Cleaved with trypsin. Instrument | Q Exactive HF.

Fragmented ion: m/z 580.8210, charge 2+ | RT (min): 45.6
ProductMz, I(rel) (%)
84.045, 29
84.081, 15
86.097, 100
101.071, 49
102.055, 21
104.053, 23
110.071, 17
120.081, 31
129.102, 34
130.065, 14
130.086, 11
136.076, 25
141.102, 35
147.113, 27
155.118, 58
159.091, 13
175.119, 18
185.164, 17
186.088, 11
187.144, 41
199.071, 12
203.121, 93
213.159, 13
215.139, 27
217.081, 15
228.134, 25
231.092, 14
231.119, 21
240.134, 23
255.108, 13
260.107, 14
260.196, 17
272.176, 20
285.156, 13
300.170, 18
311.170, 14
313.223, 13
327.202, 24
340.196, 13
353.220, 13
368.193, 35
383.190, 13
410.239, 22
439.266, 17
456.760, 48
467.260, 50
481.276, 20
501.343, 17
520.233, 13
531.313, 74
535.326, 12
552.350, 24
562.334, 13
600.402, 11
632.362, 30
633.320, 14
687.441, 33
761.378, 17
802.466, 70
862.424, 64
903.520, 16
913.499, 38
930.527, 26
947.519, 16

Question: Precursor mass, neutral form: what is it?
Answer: The m/z less the proton mass (1.00728), all multiplied by 2, is 1159.627 Da.

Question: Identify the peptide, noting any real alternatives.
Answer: VMQGLTPSSLK, probability 99%

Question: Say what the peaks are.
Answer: 84.05 [imm. Q-NH3] | 84.08 [imm. K-NH3] | 86.10 [imm. L/I] | 101.07 [imm. Q] | 104.05 [imm. M] | 129.10 [y1-H2O] | 130.09 [y1-NH3] | 147.11 [y1] | 203.12 [a2] | 231.12 [b2] | 260.20 [y2] | 456.76 [y9-H2O 2+] | 531.31 [y5] | 632.36 [y6] | 802.47 [y8] | 913.50 [y9-NH3] | 930.53 [y9]

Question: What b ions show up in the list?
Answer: b2.

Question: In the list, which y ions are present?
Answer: y1, y2, y5, y6, y8 and y9.